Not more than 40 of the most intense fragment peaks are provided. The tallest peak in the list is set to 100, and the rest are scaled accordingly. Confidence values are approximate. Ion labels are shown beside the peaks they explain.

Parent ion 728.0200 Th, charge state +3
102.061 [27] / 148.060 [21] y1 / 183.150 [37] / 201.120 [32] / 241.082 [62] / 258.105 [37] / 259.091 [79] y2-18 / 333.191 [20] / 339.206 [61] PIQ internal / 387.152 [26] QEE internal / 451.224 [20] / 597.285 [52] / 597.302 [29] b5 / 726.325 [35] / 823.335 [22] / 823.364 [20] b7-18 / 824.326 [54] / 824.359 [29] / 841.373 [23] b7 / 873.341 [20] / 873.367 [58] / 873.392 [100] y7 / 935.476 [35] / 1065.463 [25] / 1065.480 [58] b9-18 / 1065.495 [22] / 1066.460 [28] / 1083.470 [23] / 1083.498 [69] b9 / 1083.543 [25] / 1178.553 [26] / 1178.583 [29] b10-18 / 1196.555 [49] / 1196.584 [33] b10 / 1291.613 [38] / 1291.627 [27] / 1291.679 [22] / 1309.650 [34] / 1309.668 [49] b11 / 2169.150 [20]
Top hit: QPKNEEDIEIIPIQEEEE [90%]
Modifications: none | Elemental formula: C93H148N22O38 | Share of listed intensity explained: 40% | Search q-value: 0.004 | Protein: B-lymphocyte antigen CD20 (MS4A1, P11836) | Observed mass: 2181.038 Da

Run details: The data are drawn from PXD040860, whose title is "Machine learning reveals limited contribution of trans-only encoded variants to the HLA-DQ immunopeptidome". Sample source (organism): Homo sapiens. Conditions of this sample: run type: fraction series; strain: IHW09072; material: HLA-homozygous B lymphoblastoid cells; medium: RPMI with 15% fetal bovine serum and sodium pyruvate; extract: HLA-DQ-bound peptides (SPVL3 antibody affinity eluate); fraction: RP-HPLC fraction 22. The samples were not digested with a protease. These spectra were measured on TripleTOF 5600.